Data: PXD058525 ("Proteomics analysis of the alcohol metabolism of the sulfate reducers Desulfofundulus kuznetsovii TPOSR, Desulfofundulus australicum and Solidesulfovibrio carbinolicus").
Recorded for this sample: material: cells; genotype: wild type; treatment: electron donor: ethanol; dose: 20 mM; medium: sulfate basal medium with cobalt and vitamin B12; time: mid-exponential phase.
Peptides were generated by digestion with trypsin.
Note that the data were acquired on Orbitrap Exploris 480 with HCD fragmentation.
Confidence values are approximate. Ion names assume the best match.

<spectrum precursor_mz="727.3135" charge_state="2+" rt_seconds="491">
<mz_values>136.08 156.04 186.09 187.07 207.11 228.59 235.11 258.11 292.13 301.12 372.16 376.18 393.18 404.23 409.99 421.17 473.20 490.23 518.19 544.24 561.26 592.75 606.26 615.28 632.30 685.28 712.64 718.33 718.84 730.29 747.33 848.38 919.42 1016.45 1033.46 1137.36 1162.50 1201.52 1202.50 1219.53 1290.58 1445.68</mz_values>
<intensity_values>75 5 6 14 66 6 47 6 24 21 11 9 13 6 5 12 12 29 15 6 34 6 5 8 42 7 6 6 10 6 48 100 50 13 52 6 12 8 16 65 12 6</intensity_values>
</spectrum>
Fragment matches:
- 376.18: y3
- 490.23: y4
- 561.26: y5
- 632.30: y6
- 747.33: y7
- 848.38: y8
- 919.42: y9
- 1033.46: y10
- 1162.50: y11
- 1219.53: y12
- 235.11: b2
- 292.13: b3
- 421.17: b4
- 606.26: b6
- 473.20: y4-NH3
- 544.24: y5-NH3
- 615.28: y6-NH3
- 1201.52: y12-H2O
- 1202.50: y12-NH3
- 518.19: b5-NH3
- 207.11: a2
- 393.18: a4
- 186.09: internal NA
- 187.07: internal GE
- 258.11: internal AGE
- 301.12: internal GEN
- 136.08: immonium Y
Top hit: YAGENATDAANNDK [very likely, 90%]
Modifications: none
Elemental formula: C58H88N18O26
Intensity explained: 88%
Source protein: dITP/XTP pyrophosphatase (C3Y92_01530, A0A4P6HFV0)
Protein positions: 97-110
Observed mass: 1452.612 Da
Stretches of unproven order: Y1-A2, N12-K14